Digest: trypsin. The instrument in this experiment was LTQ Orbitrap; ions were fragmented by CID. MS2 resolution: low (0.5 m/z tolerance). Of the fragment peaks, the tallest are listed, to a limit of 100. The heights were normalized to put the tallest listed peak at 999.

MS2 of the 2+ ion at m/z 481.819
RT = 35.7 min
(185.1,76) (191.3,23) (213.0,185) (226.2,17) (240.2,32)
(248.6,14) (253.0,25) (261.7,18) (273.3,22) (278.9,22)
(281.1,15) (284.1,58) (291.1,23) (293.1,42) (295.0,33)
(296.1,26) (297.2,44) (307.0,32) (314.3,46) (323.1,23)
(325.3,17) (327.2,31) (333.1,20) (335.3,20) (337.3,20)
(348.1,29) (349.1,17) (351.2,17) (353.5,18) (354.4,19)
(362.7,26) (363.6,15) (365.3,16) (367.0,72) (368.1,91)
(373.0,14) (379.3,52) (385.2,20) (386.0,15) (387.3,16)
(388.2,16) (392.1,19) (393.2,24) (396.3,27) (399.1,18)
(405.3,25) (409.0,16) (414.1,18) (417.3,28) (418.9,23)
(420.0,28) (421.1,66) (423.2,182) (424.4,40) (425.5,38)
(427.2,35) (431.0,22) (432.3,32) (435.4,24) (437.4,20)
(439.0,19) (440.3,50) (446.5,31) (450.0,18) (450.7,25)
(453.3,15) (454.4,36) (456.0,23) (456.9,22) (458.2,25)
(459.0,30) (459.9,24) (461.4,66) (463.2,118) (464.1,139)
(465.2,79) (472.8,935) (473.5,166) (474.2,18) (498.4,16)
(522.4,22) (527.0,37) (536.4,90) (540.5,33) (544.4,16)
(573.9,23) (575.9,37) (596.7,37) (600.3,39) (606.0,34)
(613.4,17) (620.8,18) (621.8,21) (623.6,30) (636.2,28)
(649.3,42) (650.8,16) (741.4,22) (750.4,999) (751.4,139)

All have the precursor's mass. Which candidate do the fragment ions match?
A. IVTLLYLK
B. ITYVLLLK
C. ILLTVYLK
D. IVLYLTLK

A, peptide IVTLLYLK.

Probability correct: 0.95
Ions assigned:
* 423.2 = y3
* 536.4 = y4
* 649.3 = y5
* 750.4 = y6
* 213.0 = b2
* 427.2 = b4
* 522.4 = b5-H2O
* 185.1 = a2
* 472.8 = precursor-H2O++
* 751.4 = y6 isotope